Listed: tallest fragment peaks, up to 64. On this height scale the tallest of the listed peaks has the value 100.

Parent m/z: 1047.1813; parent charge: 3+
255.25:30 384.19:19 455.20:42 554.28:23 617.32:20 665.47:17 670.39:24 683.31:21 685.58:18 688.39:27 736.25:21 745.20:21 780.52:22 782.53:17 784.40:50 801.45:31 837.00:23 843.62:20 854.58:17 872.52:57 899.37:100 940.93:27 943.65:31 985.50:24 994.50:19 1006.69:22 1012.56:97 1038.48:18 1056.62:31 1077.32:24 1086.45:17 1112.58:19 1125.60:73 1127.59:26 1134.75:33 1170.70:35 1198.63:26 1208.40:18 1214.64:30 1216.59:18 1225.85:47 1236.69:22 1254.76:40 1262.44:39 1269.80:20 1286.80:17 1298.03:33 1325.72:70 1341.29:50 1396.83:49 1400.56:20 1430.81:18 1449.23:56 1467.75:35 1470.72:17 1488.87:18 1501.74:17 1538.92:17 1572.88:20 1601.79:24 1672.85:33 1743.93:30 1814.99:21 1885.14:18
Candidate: IETDSAALADERESLAAAAELLDTEVAEHV (confident)
Modified residues: none
Molecular formula: C132H215N35O53
Monoisotopic mass: 3138.5204 Da
Explained intensity: 71%
Bond coverage: 23 of 29
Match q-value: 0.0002
Neutral mass: 3138.522 Da
Identified fragments:
255.25 30 y2
384.19 19 y3
455.20 42 y4
554.28 23 y5
617.32 20 b6
665.47 17 y6-18
670.39 24 b7-18
683.31 21 y6
685.58 18 ?
688.39 27 b7
736.25 21 ?
745.20 21 b14^2
780.52 22 y22^3
782.53 17 ?
784.40 50 y7
801.45 31 b8 or b15^2
837.00 23 b16^2
843.62 20 ?
854.58 17 b9-18
872.52 57 b9 or b17^2
899.37 100 y8
940.93 27 ?
943.65 31 b19^2
985.50 24 ?
994.50 19 y9-18
1006.69 22 ?
1012.56 97 y9
1038.48 18 ?
1056.62 31 ?
1077.32 24 y20^2
1086.45 17 ?
1112.58 19 ?
1125.60 73 y10
1127.59 26 ?
1134.75 33 y21^2
1170.70 35 ?
1198.63 26 ?
1208.40 18 ?
1214.64 30 ?
1216.59 18 ?
1225.85 47 ?
1236.69 22 y11-18
1254.76 40 y11
1262.44 39 y24^2
1269.80 20 ?
1286.80 17 ?
1298.03 33 y25^2
1325.72 70 y12
1341.29 50 y26^2
1396.83 49 y13
1400.56 20 ?
1430.81 18 ?
1449.23 56 y28^2
1467.75 35 y14
1470.72 17 b14-18
1488.87 18 b14
1501.74 17 ?
1538.92 17 y15
1572.88 20 ?
1601.79 24 b15
1672.85 33 b16
1743.93 30 b17
1814.99 21 b18
1885.14 18 ?

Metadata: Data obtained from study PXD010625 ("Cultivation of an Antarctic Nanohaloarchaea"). Conditions of this sample: run type: fraction series; organism: Candidatus Nanohaloarchaeum antarcticus with Halorubrum lacusprofundi (enrichment co-culture); material: cells (whole cell protein extract); extract: SDS-PAGE gel slice, in-gel trypsin digest; fraction: gel slice 52-95 kDa. Digestion enzyme: trypsin. These spectra were measured on Orbitrap Fusion Lumos. Fragments were measured at unit resolution, so match them within 0.5 m/z.